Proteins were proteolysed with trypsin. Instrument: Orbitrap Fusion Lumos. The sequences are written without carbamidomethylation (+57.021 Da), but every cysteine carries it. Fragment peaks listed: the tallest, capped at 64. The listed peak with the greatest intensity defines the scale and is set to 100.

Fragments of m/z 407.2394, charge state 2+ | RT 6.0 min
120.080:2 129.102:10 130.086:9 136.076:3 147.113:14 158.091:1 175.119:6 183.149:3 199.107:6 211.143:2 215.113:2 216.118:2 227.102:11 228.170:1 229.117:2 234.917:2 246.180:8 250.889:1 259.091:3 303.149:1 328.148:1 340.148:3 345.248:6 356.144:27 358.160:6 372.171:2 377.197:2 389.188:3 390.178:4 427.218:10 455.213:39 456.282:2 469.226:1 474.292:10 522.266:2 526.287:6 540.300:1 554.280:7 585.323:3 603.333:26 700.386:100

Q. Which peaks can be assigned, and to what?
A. 147.113 = y_1 +K | 246.180 = y_2 +V | 345.248 = y_3 +V | 474.292 = y_4 +E | 603.333 = y_5 +E | 700.386 = y_6 +P | 211.143 = b_2 +LP | 469.226 = b_4 +EE | 129.102 = y_1-H2O | 130.086 = y_1-NH3 | 228.170 = y_2-H2O | 456.282 = y_4-H2O | 585.323 = y_5-H2O | 183.149 = a_2 | 199.107 = PE-CO internal | 227.102 = PE internal | 229.117 = EV internal | 259.091 = EE internal | 340.148 = EEV-H2O internal | 356.144 = PEE internal | 358.160 = EEV internal | 455.213 = PEEV internal | 554.280 = PEEVV internal

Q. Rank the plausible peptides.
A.
1. LPEEVVK 99%

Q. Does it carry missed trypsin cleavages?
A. The peptide contains none.

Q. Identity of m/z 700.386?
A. That's y_6 at m/z 700.386, in other words the last 6 residues (PEEVVK), charge 1+.

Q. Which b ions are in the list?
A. b2 and b4.

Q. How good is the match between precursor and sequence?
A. The computed m/z is 407.2395; the error is therefore -0.2 ppm.